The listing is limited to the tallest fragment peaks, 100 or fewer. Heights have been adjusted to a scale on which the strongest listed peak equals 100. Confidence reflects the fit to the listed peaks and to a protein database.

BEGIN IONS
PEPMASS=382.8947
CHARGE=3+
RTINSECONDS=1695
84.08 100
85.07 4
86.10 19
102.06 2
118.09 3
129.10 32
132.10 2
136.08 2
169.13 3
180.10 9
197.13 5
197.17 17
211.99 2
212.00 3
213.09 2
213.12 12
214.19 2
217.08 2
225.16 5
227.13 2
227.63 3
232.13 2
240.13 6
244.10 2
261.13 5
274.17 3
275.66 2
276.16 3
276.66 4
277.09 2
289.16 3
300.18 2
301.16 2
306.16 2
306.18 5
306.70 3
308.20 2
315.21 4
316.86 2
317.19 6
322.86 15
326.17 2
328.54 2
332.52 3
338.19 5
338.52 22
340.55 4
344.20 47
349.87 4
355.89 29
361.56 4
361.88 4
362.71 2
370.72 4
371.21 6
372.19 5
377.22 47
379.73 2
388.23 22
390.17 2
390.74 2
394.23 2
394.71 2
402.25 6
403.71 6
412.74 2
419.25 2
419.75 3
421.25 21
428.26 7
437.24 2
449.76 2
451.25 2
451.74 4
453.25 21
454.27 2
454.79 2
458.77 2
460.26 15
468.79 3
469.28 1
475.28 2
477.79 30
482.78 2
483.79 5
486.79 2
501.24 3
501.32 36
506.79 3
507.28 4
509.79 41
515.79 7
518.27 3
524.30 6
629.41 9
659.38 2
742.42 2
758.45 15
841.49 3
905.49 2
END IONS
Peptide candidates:
- KIM(+15.99)EKIRNV (0.99)
Formula: C49H91N15O14S
Backbone bonds with an ion: 8 of 8
Precursor neutral mass: 1145.662 Da
Peak identities: imm(K-NH3) 84.08, imm(L/I) 86.10, imm(E) 102.06, y1 118.09, a2 214.19, b2-NH3 225.16, y2 232.13, y5-NH3 2+ 306.70, y5 2+ 315.21, precursor-CH4SO 3+ 361.56, y6-H2O 2+ 370.72, b3-H2O 371.21, b3-NH3 372.19, precursor-NH3 3+ 377.22, y6 2+ 379.73, y3 388.23, int IM(+15.99)E 390.17, y7-CH4SO 2+ 421.25, b7-NH3 2+ 449.76, y7 2+ 453.25, b4-CH4SO 454.27, y8-CH4SO 2+ 477.79, b4-NH3 501.24, y4 501.32, b8-NH3 2+ 506.79, y8 2+ 509.79, b4 518.27, y5 629.41, b6-NH3 742.42, y6 758.45, y7-CH4SO 841.49, y7 905.49

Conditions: Derived from Homo sapiens. Sample conditions: strain: HAP1; material: cultured cells; extract: HLA class I immunopeptides (W6/32 immunoprecipitation). Protease: none. The fragmentation method was HCD, and the measurements were made on Q Exactive HF.